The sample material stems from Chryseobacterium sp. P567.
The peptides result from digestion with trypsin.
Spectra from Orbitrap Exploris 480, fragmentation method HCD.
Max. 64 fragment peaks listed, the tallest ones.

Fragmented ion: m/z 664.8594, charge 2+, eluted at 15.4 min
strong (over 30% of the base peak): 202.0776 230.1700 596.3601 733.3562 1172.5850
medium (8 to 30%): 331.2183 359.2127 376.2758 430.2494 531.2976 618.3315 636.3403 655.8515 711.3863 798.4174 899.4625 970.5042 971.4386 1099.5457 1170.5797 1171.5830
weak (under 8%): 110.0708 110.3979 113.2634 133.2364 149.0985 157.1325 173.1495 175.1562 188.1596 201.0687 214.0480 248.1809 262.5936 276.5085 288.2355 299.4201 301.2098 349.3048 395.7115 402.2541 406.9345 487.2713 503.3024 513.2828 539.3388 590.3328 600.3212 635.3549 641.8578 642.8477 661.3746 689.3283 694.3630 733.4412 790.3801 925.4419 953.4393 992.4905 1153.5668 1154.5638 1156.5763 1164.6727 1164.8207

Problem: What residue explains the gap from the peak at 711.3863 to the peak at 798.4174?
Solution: The gap amounts to 87.0311; the matching residue is serine (S) at residue mass 87.0320.

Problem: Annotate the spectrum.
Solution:
- y1+, 376.2758
- y2+, 539.3388
- y3+, 596.3601
- y4+, 711.3863
- y5+, 798.4174
- y6+, 899.4625
- y7+, 970.5042
- b1+, 359.2127
- b2+, 430.2494
- b3+, 531.2976
- b4+, 618.3315
- b5+, 733.3562
- b6+, 790.3801
- b7+, 953.4393
- y4-NH3+, 694.3630
- b3-H2O+, 513.2828
- b4-H2O+, 600.3212
- a1+, 331.2183
- a2+, 402.2541
- a3+, 503.3024
- a4+, 590.3328
- a7+, 925.4419
- p-H2O++, 655.8515
- cleaved tag, 230.1700

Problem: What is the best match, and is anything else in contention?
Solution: (tmt)-EATSN(deam)GYK(tmt)
Match confidence: 99%

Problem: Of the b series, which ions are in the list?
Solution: b1, b2, b3, b4, b5, b6 and b7.

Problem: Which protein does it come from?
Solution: Peptidase M16 (AOB46_10505, A0A0N0ZUI7, Chryseobacterium indologenes), residues 31 to 38.

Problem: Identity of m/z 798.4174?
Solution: The signal at m/z 798.4174 corresponds to y5+, namely the last 5 residues (SNGYK), charge 1+.